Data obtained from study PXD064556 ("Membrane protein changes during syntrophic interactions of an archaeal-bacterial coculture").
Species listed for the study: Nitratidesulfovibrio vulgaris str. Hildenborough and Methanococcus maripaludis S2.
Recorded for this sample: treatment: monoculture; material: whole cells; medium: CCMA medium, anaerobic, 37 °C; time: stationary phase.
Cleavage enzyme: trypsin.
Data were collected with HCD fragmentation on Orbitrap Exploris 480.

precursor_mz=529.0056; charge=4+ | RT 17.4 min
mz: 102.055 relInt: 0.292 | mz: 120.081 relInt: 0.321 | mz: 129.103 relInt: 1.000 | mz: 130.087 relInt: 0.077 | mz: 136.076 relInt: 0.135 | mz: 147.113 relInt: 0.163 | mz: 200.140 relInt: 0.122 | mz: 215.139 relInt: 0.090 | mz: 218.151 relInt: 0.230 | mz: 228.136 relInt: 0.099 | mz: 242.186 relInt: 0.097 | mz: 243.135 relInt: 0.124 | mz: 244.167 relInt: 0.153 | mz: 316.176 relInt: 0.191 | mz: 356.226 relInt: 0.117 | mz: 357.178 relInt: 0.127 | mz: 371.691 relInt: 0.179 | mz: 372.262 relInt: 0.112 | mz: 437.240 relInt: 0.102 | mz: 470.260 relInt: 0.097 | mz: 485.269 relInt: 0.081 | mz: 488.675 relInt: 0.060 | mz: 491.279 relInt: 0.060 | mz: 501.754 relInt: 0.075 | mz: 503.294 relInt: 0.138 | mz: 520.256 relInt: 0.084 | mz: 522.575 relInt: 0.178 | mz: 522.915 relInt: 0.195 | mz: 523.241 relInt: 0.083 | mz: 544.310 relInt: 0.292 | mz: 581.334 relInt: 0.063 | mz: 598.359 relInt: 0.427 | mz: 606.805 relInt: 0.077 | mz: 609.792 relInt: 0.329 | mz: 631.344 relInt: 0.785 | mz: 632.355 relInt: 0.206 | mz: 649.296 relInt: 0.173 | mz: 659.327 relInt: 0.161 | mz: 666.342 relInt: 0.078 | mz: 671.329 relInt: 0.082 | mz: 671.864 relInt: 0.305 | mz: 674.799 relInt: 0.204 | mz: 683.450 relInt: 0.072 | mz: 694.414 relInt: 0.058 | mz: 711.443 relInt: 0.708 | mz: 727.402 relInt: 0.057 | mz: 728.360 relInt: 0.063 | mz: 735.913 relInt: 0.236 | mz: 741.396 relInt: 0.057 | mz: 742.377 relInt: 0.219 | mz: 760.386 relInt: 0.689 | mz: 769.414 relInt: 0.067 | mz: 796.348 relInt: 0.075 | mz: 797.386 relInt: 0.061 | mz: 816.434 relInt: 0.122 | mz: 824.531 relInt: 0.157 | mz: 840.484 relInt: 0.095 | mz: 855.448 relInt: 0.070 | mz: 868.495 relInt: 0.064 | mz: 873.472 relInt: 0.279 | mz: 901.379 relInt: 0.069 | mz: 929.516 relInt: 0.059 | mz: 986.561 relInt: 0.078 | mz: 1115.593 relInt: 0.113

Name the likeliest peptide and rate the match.
  KYNNEFVSEFNEKHAEK: very strong

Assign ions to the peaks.
129.10 = y1-H2O, 609.79 = y10²⁺, 120.08 = imm. F, 102.06 = imm. E, 649.30 = b5, 147.11 = y1, 659.33 = y11²⁺, 136.08 = imm. Y, 520.26 = b4, 130.09 = y1-NH3, 501.75 = y8²⁺, 855.45 = y7, 797.39 = y13²⁺, 741.40 = y6
Probable co-eluting peptide: IKNIEILESGDKPK (3+, m/z 528.64): 242.19 = b2, 244.17 = y2, 372.26 = y3, 544.31 = y5, 598.36 = b5, 631.34 = y6, 711.44 = b6, 760.39 = y7, 824.53 = b7, 873.47 = y8, 986.56 = y9, 1115.59 = y10